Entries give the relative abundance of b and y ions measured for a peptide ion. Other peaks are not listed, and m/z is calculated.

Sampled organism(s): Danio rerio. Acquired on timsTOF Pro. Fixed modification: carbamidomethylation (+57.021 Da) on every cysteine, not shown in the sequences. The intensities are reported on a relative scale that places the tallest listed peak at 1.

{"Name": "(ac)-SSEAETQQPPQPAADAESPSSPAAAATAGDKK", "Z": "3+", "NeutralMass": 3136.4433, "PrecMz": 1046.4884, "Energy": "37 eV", "mass_to_charge": [346.1245, 417.1616, 447.2562, 500.7747, 544.2908, 546.2042, 647.2519, 679.8492, 690.3781, 744.3704, 761.4152, 775.3104, 832.4523, 837.4025, 903.3690, 908.4396, 956.9660, 1000.5422, 1020.9952, 1069.5216, 1118.0480, 1182.0773, 1296.6305, 1361.1517], "y": [0.266, 0.658, 0.279, 0.658, 0.658, 0.823, 1.000, 0.671, 0.418, 0.519, 0.304, 0.418, 0.747, 0.532, 0.899, 0.874, 0.557, 0.367, 0.658, 0.354, 0.874, 0.430, 0.722, 0.228], "annotation": ["b3", "b4", "y4", "y11++", "y12++", "b5", "b6", "y15++", "y7", "y16++", "y8", "b7", "y9", "y18++", "b8", "y20++", "y21++", "y11", "y22++", "y23++", "y24++", "y25++", "y27++", "y28++"]}

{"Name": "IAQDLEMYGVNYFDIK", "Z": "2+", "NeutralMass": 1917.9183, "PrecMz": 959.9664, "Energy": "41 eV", "mass_to_charge": [313.1870, 375.2238, 428.2140, 522.2922, 541.2980, 670.3406, 685.3555, 799.3985, 801.3811, 898.4669, 955.4883, 964.4445, 1021.4659, 1118.5516, 1120.5343, 1249.5922, 1397.6406], "y": [0.568, 0.116, 0.295, 0.505, 0.505, 0.095, 0.442, 1.000, 0.105, 0.126, 0.116, 0.274, 0.105, 0.242, 0.516, 0.232, 0.116], "annotation": ["b3", "y3", "b4", "y4", "b5", "b6", "y5", "y6", "b7", "y7", "y8", "b8", "b9", "y9", "b10", "y10", "b12"]}

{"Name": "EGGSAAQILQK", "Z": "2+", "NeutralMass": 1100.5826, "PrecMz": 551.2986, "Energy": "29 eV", "mass_to_charge": [275.1714, 331.1248, 388.2554, 501.3395, 629.3981, 700.4352, 714.3417, 771.4723, 827.4258, 858.5043, 915.5258, 955.4843], "y": [0.446, 0.177, 0.446, 0.408, 0.192, 1.000, 0.154, 0.392, 0.223, 0.085, 0.177, 0.161], "annotation": ["y2", "b4", "y3", "y4", "y5", "y6", "b8", "y7", "b9", "y8", "y9", "b10"]}

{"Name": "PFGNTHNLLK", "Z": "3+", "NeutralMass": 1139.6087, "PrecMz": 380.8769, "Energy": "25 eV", "mass_to_charge": [245.1284, 260.1969, 302.1499, 312.6950, 327.6534, 363.2189, 373.2809, 384.6748, 416.1928, 441.2169, 448.7511, 487.3239, 517.2405, 522.2853, 624.3828, 654.2994, 725.4304, 768.3423, 839.4734, 896.4948], "y": [0.753, 0.155, 0.408, 0.634, 0.683, 0.204, 0.423, 1.000, 0.183, 0.289, 0.394, 0.394, 0.148, 0.394, 0.338, 0.176, 0.063, 0.155, 0.070, 0.444], "annotation": ["b2", "y2", "b3", "y5++", "b6++", "y6++", "y3", "b7++", "b4", "b8++", "y8++", "y4", "b5", "y9++", "y5", "b6", "y6", "b7", "y7", "y8"]}

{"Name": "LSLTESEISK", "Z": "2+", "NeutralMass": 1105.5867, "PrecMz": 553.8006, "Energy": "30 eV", "mass_to_charge": [201.1234, 234.1448, 314.2074, 347.2289, 415.2551, 476.2715, 544.2977, 563.3035, 631.3297, 692.3461, 760.3723, 793.3938, 906.4778, 960.4884, 993.5099], "y": [0.263, 0.321, 0.177, 0.144, 0.152, 0.494, 0.099, 0.700, 0.045, 1.000, 0.156, 0.901, 0.457, 0.041, 0.342], "annotation": ["b2", "y2", "b3", "y3", "b4", "y4", "b5", "y5", "b6", "y6", "b7", "y7", "y8", "b9", "y9"]}